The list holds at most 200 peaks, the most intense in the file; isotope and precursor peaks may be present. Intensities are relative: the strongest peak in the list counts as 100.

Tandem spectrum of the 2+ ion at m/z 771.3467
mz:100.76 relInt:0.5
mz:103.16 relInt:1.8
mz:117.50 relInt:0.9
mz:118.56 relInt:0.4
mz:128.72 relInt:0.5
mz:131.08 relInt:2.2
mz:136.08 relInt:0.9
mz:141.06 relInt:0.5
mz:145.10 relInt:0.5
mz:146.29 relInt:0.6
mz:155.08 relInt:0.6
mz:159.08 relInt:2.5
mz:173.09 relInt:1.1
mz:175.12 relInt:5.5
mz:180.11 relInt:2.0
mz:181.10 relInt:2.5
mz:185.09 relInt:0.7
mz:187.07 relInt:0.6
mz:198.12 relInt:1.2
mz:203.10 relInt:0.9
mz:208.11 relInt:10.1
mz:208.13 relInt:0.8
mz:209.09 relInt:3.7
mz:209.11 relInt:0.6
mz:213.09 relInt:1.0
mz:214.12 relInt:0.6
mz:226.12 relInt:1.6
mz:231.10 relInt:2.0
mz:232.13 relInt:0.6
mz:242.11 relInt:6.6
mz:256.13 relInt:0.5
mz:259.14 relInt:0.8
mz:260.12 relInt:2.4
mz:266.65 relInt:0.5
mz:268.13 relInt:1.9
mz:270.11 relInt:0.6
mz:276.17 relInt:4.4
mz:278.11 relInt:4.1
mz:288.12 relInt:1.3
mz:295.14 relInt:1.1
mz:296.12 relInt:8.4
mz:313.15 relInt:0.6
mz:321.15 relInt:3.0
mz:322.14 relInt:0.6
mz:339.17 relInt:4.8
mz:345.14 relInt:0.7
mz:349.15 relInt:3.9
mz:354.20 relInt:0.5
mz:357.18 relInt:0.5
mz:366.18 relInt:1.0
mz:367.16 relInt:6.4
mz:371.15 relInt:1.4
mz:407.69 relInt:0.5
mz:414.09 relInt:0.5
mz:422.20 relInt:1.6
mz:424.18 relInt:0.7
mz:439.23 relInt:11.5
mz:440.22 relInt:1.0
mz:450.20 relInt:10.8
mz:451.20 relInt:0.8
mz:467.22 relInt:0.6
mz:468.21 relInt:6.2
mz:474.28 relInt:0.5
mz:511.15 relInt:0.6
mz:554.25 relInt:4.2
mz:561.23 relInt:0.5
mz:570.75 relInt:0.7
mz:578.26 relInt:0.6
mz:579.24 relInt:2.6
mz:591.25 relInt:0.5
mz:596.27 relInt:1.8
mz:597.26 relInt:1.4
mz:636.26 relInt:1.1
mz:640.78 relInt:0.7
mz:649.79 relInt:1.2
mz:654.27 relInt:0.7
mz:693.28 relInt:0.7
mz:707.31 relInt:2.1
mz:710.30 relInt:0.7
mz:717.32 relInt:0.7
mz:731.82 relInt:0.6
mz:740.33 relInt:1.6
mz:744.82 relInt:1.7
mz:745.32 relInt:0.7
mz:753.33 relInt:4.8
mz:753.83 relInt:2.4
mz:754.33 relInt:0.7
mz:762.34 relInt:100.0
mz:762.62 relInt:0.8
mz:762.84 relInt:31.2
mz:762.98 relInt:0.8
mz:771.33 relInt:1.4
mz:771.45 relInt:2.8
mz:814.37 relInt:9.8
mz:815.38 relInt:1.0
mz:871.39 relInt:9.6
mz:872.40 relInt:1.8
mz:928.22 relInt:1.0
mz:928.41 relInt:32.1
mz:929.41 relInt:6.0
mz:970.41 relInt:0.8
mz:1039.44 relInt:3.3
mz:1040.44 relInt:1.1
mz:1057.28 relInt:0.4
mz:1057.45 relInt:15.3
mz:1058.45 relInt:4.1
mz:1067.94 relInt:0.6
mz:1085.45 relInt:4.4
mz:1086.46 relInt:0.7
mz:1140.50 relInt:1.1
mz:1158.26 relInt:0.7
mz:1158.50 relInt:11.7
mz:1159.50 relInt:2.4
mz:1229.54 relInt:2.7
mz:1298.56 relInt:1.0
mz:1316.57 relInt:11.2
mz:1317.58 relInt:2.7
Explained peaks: 175.12 [y(1) +R]; 276.17 [y(2) +T]; 439.23 [y(3) +Y]; 554.25 [y(4) +D]; 717.32 [y(5) +Y]; 814.37 [y(6) +P]; 871.39 [y(7) +G]; 928.41 [y(8) +G]; 1057.45 [y(9) +E]; 1158.50 [y(10) +T]; 1229.54 [y(11) +A]; 1316.57 [y(12) +S]; 707.31 [y(13)++ +P]; 226.12 [b(2) +QP]; 313.15 [b(3) +S]; 259.14 [y(2)-NH3]; 422.20 [y(3)-NH3]; 1039.44 [y(9)-H2O]; 1140.50 [y(10)-H2O]; 570.75 [y(10)-H2O++]; 1298.56 [y(12)-H2O]; 649.79 [y(12)-H2O++]; 208.11 [b(2)-H2O]; 209.09 [b(2)-NH3]; 295.14 [b(3)-H2O]; 296.12 [b(3)-NH3]; 366.18 [b(4)-H2O]; 367.16 [b(4)-NH3]; 467.22 [b(5)-H2O]; 468.21 [b(5)-NH3]; 596.27 [b(6)-H2O]; 654.27 [b(7)-NH3]; 710.30 [b(8)-H2O]; 1085.45 [b(11)-H2O]; 198.12 [a(2)]; 762.34 [precursor-H2O++]; 131.08 [internal SA-CO]; 141.06 [internal SA-H2O]; 145.10 [internal AT-CO]; 155.08 [internal GP]; 159.08 [internal SA]; 173.09 [internal AT]; 185.09 [internal PS]; 187.07 [internal EG]; 203.10 [internal TE-CO]; 213.09 [internal TE-H2O]; 231.10 [internal TE]; 242.11 [internal SAT-H2O]; 256.13 [internal PSA]; 260.12 [internal SAT]; 270.11 [internal TEG-H2O]; 288.12 [internal TEG]; 345.14 [internal TEGG]; 357.18 [internal PSAT]; 136.08 [imm. Y]; 209.11 [b(2)-H2O isotope]; 762.84 [precursor-H2O++ isotope]; 815.38 [y(6) isotope]; 872.40 [y(7) isotope]; 929.41 [y(8) isotope]; 1040.44 [y(9)-H2O isotope]; 1058.45 [y(9) isotope]; 1086.46 [b(11)-H2O isotope]; 1159.50 [y(10) isotope]; 1317.58 [y(12) isotope]
Interpretation: QPSATEGGPYDYTR
ID confidence: 0.99
PTMs: none | Precursor error: -0.4 ppm | Matched intensity: 82% | Bonds covered: 13 of 13 | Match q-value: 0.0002 | Precursor neutral mass: 1540.679 Da | Order taken from the database: none

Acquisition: In terms of species, the sample is from Marchantia polymorpha. Sample details: run type: fraction series; material: thallus with rhizoids; pooled conditions: Tak-1, Tak-2, Mpfer-1, Mpmri-1; extract: strong cation exchange fractionation; fraction: SCX fraction 5. The proteins underwent trypsin digestion. Instrument: Q Exactive Plus; fragmentation: HCD.